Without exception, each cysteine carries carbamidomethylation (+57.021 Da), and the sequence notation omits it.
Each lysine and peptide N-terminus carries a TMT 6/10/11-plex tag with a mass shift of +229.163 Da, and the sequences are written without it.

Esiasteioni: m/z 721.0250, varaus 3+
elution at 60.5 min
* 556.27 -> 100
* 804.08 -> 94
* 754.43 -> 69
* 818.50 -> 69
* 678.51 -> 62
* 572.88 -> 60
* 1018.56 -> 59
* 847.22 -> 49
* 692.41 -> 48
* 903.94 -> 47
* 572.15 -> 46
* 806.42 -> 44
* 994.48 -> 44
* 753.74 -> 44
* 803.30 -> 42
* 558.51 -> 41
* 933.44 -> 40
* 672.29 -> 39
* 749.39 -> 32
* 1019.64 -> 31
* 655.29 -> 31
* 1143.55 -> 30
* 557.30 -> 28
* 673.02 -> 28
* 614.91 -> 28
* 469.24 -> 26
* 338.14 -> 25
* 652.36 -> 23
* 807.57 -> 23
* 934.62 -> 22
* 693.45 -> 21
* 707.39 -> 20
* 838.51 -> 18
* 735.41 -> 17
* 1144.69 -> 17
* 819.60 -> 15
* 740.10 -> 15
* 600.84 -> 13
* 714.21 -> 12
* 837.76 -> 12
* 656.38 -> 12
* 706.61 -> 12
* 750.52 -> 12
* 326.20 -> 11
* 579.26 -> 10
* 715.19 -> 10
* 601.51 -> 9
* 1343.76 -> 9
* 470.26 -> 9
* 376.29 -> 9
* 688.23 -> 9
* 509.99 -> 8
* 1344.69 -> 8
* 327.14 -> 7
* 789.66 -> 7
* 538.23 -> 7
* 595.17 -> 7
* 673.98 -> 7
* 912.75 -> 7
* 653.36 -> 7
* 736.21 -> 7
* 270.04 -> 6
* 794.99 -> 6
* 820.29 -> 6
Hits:
* YWLGGPDPLDYVSMYR, 99%
Formula: C99[13C]4H146N21[15N]O27S
Calculated monoisotopic mass: 2160.0553 Da
Explained intensity: 66%
Backbone bonds with an ion: 12 of 15
Source protein: Suppressor of fused homolog (SUFU, Q9UMX1)
Residues: 60-75
Protein's organism: Homo sapiens
Precursor neutral mass: 2160.053 Da
Fragment matches:
* 556.27 -> 100 = y(4)
* 804.08 -> 94 = ?
* 754.43 -> 69 = ?
* 818.50 -> 69 = y(6)
* 678.51 -> 62 = y(11)^2
* 572.88 -> 60 = ?
* 1018.56 -> 59 = b(7)
* 847.22 -> 49 = b(13)^2
* 692.41 -> 48 = b(3)
* 903.94 -> 47 = ?
* 572.15 -> 46 = y(9)^2
* 806.42 -> 44 = b(5)
* 994.48 -> 44 = ?
* 753.74 -> 44 = b(11)^2
* 803.30 -> 42 = b(12)^2
* 558.51 -> 41 = b(8)^2
* 933.44 -> 40 = y(7)
* 672.29 -> 39 = b(10)^2
* 749.39 -> 32 = b(4)
* 1019.64 -> 31 = b(7) iso1
* 655.29 -> 31 = y(5)
* 1143.55 -> 30 = y(9)
* 557.30 -> 28 = y(4) iso1
* 673.02 -> 28 = ?
* 614.91 -> 28 = b(9)^2
* 469.24 -> 26 = y(3)
* 338.14 -> 25 = y(2)
* 652.36 -> 23 = ?
* 807.57 -> 23 = b(5) iso1
* 934.62 -> 22 = y(7) iso1
* 693.45 -> 21 = b(3) iso1
* 707.39 -> 20 = ?
* 838.51 -> 18 = ?
* 735.41 -> 17 = y(13)^2
* 1144.69 -> 17 = y(9) iso1
* 819.60 -> 15 = y(6) iso1
* 740.10 -> 15 = ?
* 600.84 -> 13 = ?
* 714.21 -> 12 = ?
* 837.76 -> 12 = ?
* 656.38 -> 12 = y(5) iso1
* 706.61 -> 12 = ?
* 750.52 -> 12 = b(4) iso1
* 326.20 -> 11 = ?
* 579.26 -> 10 = b(2)
* 715.19 -> 10 = ?
* 601.51 -> 9 = ?
* 1343.76 -> 9 = b(10)
* 470.26 -> 9 = y(3) iso1
* 376.29 -> 9 = ?
* 688.23 -> 9 = ?
* 509.99 -> 8 = b(7)^2
* 1344.69 -> 8 = b(10) iso1
* 327.14 -> 7 = ?
* 789.66 -> 7 = ?
* 538.23 -> 7 = y(4)-18
* 595.17 -> 7 = ?
* 673.98 -> 7 = ?
* 912.75 -> 7 = b(14)^2
* 653.36 -> 7 = ?
* 736.21 -> 7 = ?
* 270.04 -> 6 = ?
* 794.99 -> 6 = ?
* 820.29 -> 6 = ?

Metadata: organism=Homo sapiens. Lysates reduced (TCEP), alkylated (iodoacetamide), SP3 on-bead Lys-C/trypsin digestion, TMT labelling, pooling, high-pH reversed-phase fractionation into 24 fractions; LC-MS/MS with FAIMS on Orbitrap Fusion. Peptides were produced with trypsin as the protease. Acquisition: CID on Orbitrap Fusion. Fragment m/z values are accurate only to about 0.5.